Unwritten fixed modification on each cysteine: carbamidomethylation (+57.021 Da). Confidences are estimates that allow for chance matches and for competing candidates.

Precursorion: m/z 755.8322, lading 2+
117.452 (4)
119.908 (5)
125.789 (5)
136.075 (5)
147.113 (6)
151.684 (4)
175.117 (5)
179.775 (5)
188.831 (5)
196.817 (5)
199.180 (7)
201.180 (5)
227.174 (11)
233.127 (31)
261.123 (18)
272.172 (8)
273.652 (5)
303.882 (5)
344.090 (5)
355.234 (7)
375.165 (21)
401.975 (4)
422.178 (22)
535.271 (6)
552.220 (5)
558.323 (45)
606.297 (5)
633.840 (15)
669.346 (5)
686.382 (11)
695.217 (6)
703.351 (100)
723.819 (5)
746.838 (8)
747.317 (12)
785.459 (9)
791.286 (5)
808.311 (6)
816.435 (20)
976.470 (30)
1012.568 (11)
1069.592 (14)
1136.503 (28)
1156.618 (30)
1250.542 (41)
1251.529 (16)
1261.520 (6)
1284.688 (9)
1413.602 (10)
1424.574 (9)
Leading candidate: PYNCCLPALSCR, 99%
Molecular formula: C62H99N19O19S3
Explained intensity: 57%
Bond coverage: 10 of 11
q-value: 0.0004
Protein: Keratin, type I cuticular Ha1 (Krt31, Q61765)
Location: 2-13
Measured neutral mass: 1509.650 Da
Stretches of unproven order: S10-C11
Annotated peaks: 136.075 (Imm-Y); 175.117 (y1); 233.127 (a2); 261.123 (b2); 375.165 (b3); 422.178 (y3); 535.271 (y4); 606.297 (y5); 695.217 (b5); 703.351 (y6); 746.838 (precursor-H2O 2+); 747.317 (precursor-NH3 2+); 791.286 (b6-NH3); 808.311 (b6); 816.435 (y7); 976.470 (y8); 1136.503 (y9); 1250.542 (y10); 1413.602 (y11)

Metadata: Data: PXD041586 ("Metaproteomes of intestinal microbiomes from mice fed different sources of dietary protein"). Recorded for this sample: strain: C57BL/6J; material: feces; treatment: 20% casein protein diet. Proteins were subjected to digestion with trypsin. MS2 spectra: HCD, acquired on Q Exactive HF.